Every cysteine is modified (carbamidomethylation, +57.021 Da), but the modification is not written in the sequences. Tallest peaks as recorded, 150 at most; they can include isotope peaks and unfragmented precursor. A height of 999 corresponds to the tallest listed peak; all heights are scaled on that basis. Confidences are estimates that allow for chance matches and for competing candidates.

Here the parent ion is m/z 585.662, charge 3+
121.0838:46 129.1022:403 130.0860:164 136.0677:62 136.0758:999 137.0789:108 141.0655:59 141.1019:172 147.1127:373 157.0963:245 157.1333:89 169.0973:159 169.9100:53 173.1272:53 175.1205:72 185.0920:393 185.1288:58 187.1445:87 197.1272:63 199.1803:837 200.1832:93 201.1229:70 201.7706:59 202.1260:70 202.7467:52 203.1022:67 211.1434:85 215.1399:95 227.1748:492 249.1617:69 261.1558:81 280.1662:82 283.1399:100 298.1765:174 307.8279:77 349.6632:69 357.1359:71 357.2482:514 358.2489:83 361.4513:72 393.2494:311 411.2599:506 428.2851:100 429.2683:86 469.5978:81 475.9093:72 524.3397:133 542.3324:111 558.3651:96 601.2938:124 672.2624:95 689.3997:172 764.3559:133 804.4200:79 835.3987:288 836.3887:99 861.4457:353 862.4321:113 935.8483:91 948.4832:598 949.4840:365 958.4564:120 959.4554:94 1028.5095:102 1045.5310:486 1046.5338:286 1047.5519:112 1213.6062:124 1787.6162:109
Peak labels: 147.11 y(1) +K | 357.25 y(3) +PL | 428.29 y(4) +A | 542.33 y(5) +N | 689.40 y(6) +F | 804.42 y(7) +D | 861.45 y(8) +G | 948.48 y(9) +S | 1045.53 y(10) +P | 1213.61 y(12) +PA | 227.17 b(2) +II | 429.27 b(4) +TT | 129.10 y(1)-H2O | 130.09 y(1)-NH3 | 1028.51 y(10)-NH3 | 411.26 b(4)-H2O | 524.34 b(5)-H2O | 199.18 a(2) | 141.10 internal-PA-CO | 157.10 internal-PS-CO | 169.10 internal-PA | 185.09 internal-PS | 187.14 internal-IT-CO | 197.13 internal-IT-H2O | 203.10 internal-TT | 211.14 internal-IP | 215.14 internal-IT | 283.14 internal-NAP | 200.18 a(2)+i | 358.25 y(3)+i | 949.48 y(9)+i | 1046.53 y(10)+i
Suggested sequence: IITTIPAPSGDFNAPLK - 0.99
PTMs: none
Formula: C81H131N19O24
Explained intensity: 64%
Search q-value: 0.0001
Protein: Elongation factor 4 (lepA, O25122)
Protein positions: 181-197
Precursor neutral mass: 1753.964 Da
Stretches of unproven order: P6-A7, P15-L16

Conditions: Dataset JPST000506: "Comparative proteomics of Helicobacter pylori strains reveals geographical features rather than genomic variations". Experimental condition: organism: Helicobacter pylori. Protein digestion was performed with trypsin.